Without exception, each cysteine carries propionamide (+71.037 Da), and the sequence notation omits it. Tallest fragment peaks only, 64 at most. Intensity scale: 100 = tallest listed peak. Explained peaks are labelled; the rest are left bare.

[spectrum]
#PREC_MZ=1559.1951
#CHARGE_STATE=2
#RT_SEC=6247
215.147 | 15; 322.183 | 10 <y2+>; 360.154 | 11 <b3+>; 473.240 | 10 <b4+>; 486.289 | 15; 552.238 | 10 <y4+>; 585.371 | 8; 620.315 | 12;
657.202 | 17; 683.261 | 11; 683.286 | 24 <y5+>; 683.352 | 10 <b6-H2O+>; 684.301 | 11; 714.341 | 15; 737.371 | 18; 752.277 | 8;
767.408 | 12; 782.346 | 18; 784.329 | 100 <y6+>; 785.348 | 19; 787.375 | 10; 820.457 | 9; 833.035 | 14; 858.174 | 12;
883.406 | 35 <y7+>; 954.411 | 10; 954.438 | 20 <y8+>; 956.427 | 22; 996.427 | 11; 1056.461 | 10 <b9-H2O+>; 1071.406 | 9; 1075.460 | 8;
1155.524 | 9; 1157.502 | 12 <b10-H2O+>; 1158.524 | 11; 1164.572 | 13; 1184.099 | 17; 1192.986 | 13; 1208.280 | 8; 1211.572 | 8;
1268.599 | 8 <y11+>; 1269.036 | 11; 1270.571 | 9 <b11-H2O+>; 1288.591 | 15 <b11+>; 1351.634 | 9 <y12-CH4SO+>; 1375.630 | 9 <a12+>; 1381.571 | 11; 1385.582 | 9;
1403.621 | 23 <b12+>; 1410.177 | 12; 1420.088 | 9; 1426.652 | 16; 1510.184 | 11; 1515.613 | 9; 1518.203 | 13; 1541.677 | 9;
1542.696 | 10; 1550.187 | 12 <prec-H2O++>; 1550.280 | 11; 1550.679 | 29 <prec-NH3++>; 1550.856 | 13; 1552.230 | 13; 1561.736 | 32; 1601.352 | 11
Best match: MDLIDLEDETIDAEVM(+15.99)NSLAVTMDDFR (confidence 90%)
Modified residues: oxidation on M16; Formula: C130H209N31O51S3; Monoisotopic mass: 3116.3876 Da; Precursor mass error: -3.8 ppm; Protein's organism: Homo sapiens

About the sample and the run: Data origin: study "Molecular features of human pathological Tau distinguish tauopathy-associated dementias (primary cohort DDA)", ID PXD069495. The sample under study is from Homo sapiens. Sample conditions: material: cerebral cortex; clinical group: Alzheimer disease; extract: sarkosyl-insoluble fraction. Protease: trypsin. Measurements were performed with timsTOF Pro as the instrument.